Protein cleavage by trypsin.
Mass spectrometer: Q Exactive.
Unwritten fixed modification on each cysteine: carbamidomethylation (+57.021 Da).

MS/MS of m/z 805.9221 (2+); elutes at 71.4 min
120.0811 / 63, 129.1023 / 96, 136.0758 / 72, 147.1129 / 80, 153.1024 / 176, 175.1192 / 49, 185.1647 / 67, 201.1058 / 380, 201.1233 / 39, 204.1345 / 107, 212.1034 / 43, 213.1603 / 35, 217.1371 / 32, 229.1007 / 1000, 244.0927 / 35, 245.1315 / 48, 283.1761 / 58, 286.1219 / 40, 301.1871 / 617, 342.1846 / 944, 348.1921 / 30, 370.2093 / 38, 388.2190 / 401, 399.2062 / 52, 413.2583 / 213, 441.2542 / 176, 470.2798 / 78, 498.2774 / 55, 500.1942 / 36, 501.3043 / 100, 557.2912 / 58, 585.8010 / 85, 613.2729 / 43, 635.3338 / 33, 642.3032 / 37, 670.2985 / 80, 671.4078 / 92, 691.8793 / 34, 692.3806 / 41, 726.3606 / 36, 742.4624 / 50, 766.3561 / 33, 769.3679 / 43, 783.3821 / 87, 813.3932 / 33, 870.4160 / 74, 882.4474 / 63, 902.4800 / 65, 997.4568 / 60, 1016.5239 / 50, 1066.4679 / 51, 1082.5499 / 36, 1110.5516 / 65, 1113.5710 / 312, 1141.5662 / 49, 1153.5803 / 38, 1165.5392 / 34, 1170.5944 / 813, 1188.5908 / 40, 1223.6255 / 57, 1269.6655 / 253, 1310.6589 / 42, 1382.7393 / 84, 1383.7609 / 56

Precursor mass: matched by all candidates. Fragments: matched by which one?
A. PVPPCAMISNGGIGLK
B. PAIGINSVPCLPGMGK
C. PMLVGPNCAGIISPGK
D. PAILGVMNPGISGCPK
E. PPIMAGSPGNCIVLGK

Option C: PMLVGPNCAGIISPGK. Matched b and y ions per candidate: 1 for A, 2 for B, 24 for C, 1 for D and 2 for E.

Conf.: very strong, 99%
What each peak is: y1-H2O (129.1023) | y1 (147.1129) | LV-CO internal (185.1647) | a2 (201.1058) | IS internal (201.1233) | y2 (204.1345) | PN internal (212.1034) | LV internal (213.1603) | ML-CO internal (217.1371) | b2 (229.1007) | ML internal (245.1315) | y3-H2O (283.1761) | y3 (301.1871) | b3 (342.1846) | y4-H2O (370.2093) | y4 (388.2190) | a4 (413.2583) | b4 (441.2542) | a5 (470.2798) | b5 (498.2774) | PNCAG internal (500.1942) | y5 (501.3043) | y11²⁺ (557.2912) | y12²⁺ (585.8010) | PNCAGI internal (613.2729) | y13²⁺ (635.3338) | y7 (671.4078) | y14²⁺ (691.8793) | y14²⁺ iso1 (692.3806) | y9 (902.4800) | b10 (997.4568) | y10 (1016.5239) | a11 (1082.5499) | b11 (1110.5516) | y11 (1113.5710) | y12-NH3 (1153.5803) | y12 (1170.5944) | b12 (1223.6255) | y13 (1269.6655) | b13 (1310.6589) | y14 (1382.7393)